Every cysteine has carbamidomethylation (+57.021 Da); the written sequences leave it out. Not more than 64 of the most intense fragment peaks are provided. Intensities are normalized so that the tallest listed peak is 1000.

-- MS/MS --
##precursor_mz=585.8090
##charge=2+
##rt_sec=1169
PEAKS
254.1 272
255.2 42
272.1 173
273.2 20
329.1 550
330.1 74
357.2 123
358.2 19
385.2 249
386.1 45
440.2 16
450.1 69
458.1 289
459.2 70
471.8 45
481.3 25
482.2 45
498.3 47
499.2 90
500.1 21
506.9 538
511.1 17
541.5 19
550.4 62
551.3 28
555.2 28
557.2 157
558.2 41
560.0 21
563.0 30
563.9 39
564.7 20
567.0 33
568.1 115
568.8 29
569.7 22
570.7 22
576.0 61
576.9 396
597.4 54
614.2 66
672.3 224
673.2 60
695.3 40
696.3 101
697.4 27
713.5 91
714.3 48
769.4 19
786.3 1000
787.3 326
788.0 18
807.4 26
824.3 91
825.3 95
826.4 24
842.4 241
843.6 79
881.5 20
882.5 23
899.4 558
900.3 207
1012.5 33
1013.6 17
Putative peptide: ASIINDVEGPR
Est. probability: 99%
Competing matches: none
Mods: none | Chemical formula: C49H83N15O18 | Monoisotopic mass: 1169.6041 Da | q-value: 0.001 | Protein match: Flagellar hook-associated protein 2 (fliD, Q9KQ63) | Taxon: Vibrio cholerae | Measured neutral mass: 1169.603 Da
Assigned peaks:
- y7, 786.3
- y8, 899.4
- y3, 329.1
- y9^2, 506.9
- precursor-18^2, 576.9
- y7 M+1, 787.3
- y4, 458.1
- b3-18 or y2-18, 254.1
- b4, 385.2
- b8, 842.4
- y6, 672.3
- y8 M+1, 900.3
- y2 or b3, 272.1
- y5, 557.2
- a4, 357.2
- b7-17, 696.3
- b8-17, 825.3
- b8-18, 824.3
- b7, 713.5
- b5, 499.2
- y4 M+1, 459.2
- b6, 614.2
- y10^2, 550.4
- y6 M+1, 673.2
- b7 M+1, 714.3
- b4 M+1, 386.1
- b5-17, 482.2
- y5 M+1, 558.2
- b7-18, 695.3
- y9, 1012.5
- b7-17 M+1, 697.4
- b5-18, 481.3
- b8-17 M+1, 826.4
- b5 M+1, 500.1
- y9 M+1, 1013.6
- y4-18, 440.2

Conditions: Species: Vibrio cholerae. Conditions of this sample: strain: N16961 (El Tor O1); material: culture supernatant; genotype: wild type; medium: LB broth; fraction: gel segment 10. For digestion, trypsin was used. Note that the instrument was LTQ Orbitrap Velos. Fragment masses are of low resolution, good to about 0.5 m/z.